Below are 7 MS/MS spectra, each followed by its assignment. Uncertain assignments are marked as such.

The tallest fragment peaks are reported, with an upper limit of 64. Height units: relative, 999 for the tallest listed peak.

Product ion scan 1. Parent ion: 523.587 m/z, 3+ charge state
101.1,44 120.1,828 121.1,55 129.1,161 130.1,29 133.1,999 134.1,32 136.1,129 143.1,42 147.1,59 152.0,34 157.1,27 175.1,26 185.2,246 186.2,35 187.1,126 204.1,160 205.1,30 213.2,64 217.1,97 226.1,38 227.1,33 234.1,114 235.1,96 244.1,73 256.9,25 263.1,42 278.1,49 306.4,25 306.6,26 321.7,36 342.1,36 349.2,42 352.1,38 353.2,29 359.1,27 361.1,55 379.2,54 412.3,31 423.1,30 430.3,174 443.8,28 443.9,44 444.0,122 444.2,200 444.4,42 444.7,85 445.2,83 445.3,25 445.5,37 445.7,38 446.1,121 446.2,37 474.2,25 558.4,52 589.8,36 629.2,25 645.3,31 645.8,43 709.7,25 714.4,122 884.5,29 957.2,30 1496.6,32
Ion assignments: no ion series assigned
Call: unknown

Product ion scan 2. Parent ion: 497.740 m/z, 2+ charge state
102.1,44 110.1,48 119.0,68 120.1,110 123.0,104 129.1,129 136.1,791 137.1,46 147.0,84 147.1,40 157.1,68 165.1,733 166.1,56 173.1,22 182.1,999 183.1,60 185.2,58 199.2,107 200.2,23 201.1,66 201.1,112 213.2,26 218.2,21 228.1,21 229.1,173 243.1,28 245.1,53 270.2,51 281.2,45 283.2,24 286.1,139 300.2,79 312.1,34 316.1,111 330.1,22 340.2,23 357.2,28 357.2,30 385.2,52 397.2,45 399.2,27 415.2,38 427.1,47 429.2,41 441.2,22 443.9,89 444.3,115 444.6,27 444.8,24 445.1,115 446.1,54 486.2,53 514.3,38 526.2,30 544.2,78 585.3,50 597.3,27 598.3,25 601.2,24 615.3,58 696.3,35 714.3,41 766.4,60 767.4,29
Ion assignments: no ion series assigned
Call: none found

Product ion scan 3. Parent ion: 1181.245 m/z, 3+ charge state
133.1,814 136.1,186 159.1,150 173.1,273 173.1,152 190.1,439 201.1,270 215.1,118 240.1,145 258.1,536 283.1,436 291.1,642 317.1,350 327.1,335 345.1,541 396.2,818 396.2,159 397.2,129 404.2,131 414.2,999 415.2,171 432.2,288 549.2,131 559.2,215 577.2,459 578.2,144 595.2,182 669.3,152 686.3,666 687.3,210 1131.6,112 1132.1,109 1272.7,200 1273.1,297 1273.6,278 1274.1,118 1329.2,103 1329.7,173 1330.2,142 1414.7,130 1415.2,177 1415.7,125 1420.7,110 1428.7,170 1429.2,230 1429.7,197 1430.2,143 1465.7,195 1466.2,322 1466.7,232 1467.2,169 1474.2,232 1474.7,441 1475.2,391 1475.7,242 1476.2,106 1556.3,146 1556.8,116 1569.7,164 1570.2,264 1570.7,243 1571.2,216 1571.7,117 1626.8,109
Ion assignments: no ion series assigned
Call: unknown

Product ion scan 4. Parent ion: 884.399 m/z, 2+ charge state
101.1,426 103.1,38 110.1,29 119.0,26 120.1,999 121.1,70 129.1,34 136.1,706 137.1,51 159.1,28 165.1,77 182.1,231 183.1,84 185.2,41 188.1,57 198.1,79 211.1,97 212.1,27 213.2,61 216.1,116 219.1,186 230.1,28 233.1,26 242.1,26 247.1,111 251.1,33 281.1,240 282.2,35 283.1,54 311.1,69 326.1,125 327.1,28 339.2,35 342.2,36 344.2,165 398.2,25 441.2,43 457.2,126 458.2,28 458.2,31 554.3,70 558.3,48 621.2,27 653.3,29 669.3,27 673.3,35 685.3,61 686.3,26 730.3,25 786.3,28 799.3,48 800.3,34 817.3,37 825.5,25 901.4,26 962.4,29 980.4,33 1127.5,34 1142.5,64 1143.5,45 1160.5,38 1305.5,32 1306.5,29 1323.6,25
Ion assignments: no ion series assigned
Call: none found

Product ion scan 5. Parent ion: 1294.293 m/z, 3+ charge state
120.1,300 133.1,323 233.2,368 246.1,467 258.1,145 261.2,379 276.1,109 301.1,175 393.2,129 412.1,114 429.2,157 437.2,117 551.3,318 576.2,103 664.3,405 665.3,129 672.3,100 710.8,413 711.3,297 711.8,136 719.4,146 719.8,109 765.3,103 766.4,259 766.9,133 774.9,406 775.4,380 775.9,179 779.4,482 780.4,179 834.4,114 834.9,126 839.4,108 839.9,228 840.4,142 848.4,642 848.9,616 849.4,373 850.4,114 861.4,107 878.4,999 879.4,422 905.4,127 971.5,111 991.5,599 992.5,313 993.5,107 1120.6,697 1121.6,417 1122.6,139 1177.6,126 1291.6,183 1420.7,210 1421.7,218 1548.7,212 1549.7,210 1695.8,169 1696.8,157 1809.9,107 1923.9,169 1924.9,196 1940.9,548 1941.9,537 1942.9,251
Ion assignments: no ion series assigned
Call: not identified

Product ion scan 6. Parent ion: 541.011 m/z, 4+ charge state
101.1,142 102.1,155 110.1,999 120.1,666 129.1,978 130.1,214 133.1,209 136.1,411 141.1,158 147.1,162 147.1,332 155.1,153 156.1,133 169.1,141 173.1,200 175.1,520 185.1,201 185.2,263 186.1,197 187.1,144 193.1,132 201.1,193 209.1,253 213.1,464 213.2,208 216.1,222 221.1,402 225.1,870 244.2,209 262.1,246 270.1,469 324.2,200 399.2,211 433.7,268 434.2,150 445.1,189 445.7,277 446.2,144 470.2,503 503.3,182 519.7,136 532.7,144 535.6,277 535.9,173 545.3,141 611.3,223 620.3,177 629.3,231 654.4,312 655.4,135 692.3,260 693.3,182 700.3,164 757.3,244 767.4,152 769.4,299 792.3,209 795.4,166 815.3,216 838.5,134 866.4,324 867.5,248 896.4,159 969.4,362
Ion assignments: no ion series assigned
Call: no peptide assigned

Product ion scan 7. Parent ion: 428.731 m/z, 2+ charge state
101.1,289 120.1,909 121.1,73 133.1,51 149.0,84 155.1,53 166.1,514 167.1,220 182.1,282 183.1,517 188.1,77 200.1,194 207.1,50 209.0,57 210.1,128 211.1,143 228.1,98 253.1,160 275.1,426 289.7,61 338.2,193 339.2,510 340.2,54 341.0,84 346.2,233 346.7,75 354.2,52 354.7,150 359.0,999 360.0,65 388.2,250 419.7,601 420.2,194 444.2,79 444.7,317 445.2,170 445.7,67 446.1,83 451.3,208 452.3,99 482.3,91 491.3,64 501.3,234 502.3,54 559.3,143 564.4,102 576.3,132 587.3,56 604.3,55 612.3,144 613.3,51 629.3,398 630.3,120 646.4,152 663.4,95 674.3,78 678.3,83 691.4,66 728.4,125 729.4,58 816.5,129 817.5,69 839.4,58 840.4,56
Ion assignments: no ion series assigned
Call: unidentified

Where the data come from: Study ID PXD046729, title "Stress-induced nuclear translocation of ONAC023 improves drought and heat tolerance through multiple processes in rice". This one is from Oryza sativa. The study asks how the rice NAC transcription factor ONAC023 is moved into the nucleus under drought and heat stress. Anti-FLAG immunoprecipitation followed by mass spectrometry was done on seedlings of a line overexpressing FLAG-tagged ONAC023 and on wild-type seedlings, after drought or heat stress, in two repeats, to find interacting proteins. MS used: LTQ Orbitrap Velos. Expect fragment mass errors of up to 0.5 m/z.